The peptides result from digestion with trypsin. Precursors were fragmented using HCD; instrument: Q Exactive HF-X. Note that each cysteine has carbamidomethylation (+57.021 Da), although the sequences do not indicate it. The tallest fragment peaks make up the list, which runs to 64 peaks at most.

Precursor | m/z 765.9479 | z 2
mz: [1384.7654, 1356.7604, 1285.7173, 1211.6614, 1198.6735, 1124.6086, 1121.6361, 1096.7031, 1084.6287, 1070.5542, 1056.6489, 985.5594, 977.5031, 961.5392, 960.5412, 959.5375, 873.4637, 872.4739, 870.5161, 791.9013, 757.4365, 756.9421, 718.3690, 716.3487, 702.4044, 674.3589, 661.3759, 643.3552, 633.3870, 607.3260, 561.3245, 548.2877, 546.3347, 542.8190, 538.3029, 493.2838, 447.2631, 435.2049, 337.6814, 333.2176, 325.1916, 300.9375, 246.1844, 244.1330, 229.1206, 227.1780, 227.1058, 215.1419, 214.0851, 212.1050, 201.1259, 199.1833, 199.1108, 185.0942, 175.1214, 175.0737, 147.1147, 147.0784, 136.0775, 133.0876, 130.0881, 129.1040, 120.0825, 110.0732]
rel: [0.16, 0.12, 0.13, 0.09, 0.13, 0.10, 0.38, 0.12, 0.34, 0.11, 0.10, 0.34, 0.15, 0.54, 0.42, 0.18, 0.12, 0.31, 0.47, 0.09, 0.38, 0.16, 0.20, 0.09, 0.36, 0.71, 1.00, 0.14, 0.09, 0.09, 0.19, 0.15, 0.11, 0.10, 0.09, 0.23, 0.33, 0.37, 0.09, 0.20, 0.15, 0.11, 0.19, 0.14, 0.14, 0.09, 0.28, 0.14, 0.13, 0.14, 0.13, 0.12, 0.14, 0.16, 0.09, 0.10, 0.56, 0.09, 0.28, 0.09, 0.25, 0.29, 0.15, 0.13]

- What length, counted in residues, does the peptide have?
  Its length is 13 residues.

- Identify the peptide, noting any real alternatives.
  #1 RYDLIPNLVNSVK	99%

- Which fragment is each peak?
  147.1147 y1+ +K, 246.1844 y2+ +V, 333.2176 y3+ +S, 447.2631 y4+ +N, 546.3347 y5+ +V, 870.5161 y8+ +PNL, 435.2049 b3+ +RYD, 548.2877 b4+ +L, 661.3759 b5+ +I, 872.4739 b7+ +PN, 985.5594 b8+ +L, 493.2838 b8++, 1084.6287 b9+ +V, 542.8190 b9++, 1198.6735 b10+ +N, 1285.7173 b11+ +S, 643.3552 b11++, 1384.7654 b12+ +V, 129.1040 y1-H2O+, 130.0881 y1-NH3+, 1356.7604 y12-H2O+, 756.9421 precursor-H2O++, 757.4365 precursor-NH3++, 199.1833 LI-CO internal, 201.1259 DL-CO internal, 212.1050 PN internal, 227.1780 LI internal, 229.1206 DL internal, 325.1916 IPN internal, 538.3029 PNLVN internal, 136.0775 Imm-Y

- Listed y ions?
  y1, y2, y3, y4, y5 and y8.

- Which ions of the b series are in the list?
  b3, b4, b5, b7, b8, b9, b10, b11 and b12.

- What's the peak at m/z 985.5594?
  m/z 985.5594: b8+, the first 8 residues (RYDLIPNL), charge 1+.